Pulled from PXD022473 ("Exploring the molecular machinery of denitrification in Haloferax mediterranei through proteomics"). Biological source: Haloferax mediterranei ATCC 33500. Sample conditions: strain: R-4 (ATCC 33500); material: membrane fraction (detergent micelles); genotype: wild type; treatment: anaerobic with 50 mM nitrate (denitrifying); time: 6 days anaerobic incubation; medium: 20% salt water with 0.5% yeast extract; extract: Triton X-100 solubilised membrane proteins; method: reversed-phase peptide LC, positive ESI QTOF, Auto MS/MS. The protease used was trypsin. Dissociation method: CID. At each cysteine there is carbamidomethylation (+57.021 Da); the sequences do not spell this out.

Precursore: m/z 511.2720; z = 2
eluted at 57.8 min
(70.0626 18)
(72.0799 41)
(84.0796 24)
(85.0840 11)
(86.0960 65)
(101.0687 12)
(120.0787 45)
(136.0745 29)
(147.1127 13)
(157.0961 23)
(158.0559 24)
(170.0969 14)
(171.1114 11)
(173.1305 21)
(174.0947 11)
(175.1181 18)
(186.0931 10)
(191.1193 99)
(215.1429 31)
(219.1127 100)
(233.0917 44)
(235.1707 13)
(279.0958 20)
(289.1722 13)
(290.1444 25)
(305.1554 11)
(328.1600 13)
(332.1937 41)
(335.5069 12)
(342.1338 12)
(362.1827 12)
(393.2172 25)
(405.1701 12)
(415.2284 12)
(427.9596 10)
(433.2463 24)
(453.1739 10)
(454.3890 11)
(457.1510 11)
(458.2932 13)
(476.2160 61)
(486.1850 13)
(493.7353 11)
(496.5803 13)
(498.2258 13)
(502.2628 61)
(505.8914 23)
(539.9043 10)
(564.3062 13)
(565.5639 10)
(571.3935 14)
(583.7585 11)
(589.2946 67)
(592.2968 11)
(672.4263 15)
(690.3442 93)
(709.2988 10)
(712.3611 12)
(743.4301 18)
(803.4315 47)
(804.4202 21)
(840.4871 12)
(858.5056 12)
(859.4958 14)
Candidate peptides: {"AFLTLADDR": "99%"}
Modifications: none
Share of listed intensity explained: 51%
Backbone bonds with an ion: 7 of 8
Neutral mass: 1020.529 Da
Order not fixed by the main ion series: A1-F2
Assignments:
175.1181 → y1
290.1444 → y2
405.1701 → y3
476.2160 → y4
589.2946 → y5
690.3442 → y6
803.4315 → y7
219.1127 → b2
332.1937 → b3
433.2463 → b4
393.2172 → y7-H2O++
415.2284 → b4-H2O
191.1193 → a2
502.2628 → p-H2O++
86.0960 → immonium L/I
120.0787 → immonium F